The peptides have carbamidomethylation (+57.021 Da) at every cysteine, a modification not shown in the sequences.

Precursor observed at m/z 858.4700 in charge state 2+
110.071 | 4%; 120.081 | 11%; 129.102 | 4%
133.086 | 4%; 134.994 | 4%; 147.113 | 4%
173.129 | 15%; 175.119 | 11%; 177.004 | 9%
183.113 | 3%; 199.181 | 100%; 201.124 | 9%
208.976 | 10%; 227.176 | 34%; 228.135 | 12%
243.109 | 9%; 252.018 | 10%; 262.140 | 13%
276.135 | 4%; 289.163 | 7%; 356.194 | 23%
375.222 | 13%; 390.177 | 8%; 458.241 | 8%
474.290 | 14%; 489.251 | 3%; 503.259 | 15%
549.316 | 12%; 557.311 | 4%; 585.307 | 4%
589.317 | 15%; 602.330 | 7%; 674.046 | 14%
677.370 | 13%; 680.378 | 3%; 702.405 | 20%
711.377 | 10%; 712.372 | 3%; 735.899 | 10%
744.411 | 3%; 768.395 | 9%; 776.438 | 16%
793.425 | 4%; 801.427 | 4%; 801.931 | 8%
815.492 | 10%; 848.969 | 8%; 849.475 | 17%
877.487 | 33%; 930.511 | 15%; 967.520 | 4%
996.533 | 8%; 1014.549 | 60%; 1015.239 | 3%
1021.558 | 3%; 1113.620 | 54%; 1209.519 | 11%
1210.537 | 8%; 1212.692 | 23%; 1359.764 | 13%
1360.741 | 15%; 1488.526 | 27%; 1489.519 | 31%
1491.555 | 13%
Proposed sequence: LNQFVVHTVQFLNR as its M+1 isotope, fairly confident
Modifications: none
Molecular formula: C79H123N23O20
Calculated mass: 1713.9315 Da
Explained intensity: 50%
Cleavages seen: 12 of 13
Protein match: WASH complex subunit 3 (WASHC3, Q9Y3C0)
Species: Homo sapiens
Observed mass: 1714.925 Da (M+1 peak)
Order not shown by the fragments: F11-L12
Marked peaks:
m/z 1014.549: y8
m/z 1113.620: y9
m/z 877.487: y7
m/z 356.194: b3
m/z 1212.692: y10
m/z 849.475: precursor-NH3(2+)
m/z 776.438: y6
m/z 503.259: b4
m/z 173.129: int(TV-CO)
m/z 677.370: y5
m/z 1359.764: y11
m/z 228.135: b2
m/z 549.316: y4
m/z 120.081: imm F
m/z 175.119: y1
m/z 735.899: y12-NH3(2+)
m/z 243.109: int(NQ)
m/z 201.124: int(TV)
m/z 801.931: y13(2+) 13C
m/z 848.969: precursor-H2O(2+)
m/z 390.177: int(NQF)
m/z 996.533: y8-H2O
m/z 602.330: b5
m/z 289.163: y2
m/z 276.135: int(QF)
m/z 557.311: y9(2+)
m/z 110.071: imm H
m/z 585.307: b5-NH3
m/z 801.427: y13(2+)
m/z 680.378: y11(2+)
m/z 744.411: y12(2+)
m/z 1021.558: b9-NH3
m/z 183.113: int(TV-H2O)

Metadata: Organism(s): Homo sapiens. Method used for fragmentation: HCD.